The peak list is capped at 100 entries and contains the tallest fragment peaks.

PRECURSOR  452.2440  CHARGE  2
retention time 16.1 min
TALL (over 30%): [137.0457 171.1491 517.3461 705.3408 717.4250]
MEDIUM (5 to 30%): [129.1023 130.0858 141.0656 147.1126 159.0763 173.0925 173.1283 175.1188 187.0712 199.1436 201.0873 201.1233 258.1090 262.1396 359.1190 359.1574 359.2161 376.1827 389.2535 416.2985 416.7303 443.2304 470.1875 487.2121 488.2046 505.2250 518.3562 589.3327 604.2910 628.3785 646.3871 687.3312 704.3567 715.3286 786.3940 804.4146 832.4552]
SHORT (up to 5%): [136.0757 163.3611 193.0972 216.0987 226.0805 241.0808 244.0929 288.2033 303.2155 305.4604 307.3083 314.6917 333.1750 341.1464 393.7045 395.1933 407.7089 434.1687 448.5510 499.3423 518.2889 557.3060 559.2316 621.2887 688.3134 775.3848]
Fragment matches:
| m/z | ion |
|---|---|
| 171.1491 | a2 |
| 705.3408 | y6 |
| 505.2250 | y4 |
| 199.1436 | b2 |
| 376.1827 | y3 |
| 173.1283 | int VT-CO |
| 487.2121 | y4-H2O |
| 604.2910 | y5 |
| 129.1023 | y1-H2O |
| 262.1396 | y2 |
| 147.1126 | y1 |
| 201.1233 | int VT |
| 804.4146 | y7 |
| 359.1574 | y3-NH3 |
| 687.3312 | y6-H2O |
| 359.1190 | int END |
| 130.0858 | y1-NH3 |
| 786.3940 | y7-H2O |
| 688.3134 | y6-NH3 |
| 393.7045 | y7-H2O++ |
| 216.0987 | int EN-CO |
| 226.0805 | int EN-H2O |
| 244.0929 | int EN |
Candidate: VVTVENDK (confidence 99%)
Modified residues: none
Error: +2.8 ppm
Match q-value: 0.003
Neutral mass: 902.473 Da
Stretches of unproven order: none

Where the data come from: Enzymatic digestion was performed using trypsin. These are HCD spectra acquired on Q Exactive HF.